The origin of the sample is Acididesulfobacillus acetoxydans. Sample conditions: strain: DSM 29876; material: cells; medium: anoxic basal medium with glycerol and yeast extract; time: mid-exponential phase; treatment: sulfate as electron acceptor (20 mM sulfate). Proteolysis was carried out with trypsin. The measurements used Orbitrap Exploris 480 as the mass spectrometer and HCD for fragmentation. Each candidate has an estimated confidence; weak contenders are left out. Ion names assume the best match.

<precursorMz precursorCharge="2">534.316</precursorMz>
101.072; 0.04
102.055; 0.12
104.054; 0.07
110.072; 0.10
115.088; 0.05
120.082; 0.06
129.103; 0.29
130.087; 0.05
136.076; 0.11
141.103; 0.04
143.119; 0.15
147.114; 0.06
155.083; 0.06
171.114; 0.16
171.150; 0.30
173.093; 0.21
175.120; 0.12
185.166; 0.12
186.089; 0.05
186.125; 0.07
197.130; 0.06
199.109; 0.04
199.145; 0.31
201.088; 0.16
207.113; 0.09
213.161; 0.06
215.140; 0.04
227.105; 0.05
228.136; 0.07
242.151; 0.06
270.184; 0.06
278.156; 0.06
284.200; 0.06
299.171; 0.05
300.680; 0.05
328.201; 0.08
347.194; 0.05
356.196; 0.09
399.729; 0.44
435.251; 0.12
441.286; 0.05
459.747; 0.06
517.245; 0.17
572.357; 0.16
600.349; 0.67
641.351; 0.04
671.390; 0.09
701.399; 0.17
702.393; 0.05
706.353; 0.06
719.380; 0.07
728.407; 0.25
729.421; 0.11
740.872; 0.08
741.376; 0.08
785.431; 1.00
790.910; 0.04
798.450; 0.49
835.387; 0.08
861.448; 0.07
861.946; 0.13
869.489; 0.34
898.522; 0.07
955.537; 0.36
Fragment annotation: 798.450 = y7, 399.729 = y7(2+), 869.489 = y8, 199.145 = b2, 171.150 = a2, 701.399 = y6, 572.357 = y5, 102.055 = immonium E, 175.120 = y1, 435.251 = y8(2+), 270.184 = b3, 101.072 = immonium Q
Assignment: VVAPEGQVLR
Confidence in the match: 0.99
Calculated monoisotopic mass: 1066.6135 Da; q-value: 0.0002; Source protein: ATP synthase epsilon chain (atpC, A0A8S0Y1N7); Protein's organism: Acididesulfobacillus acetoxydans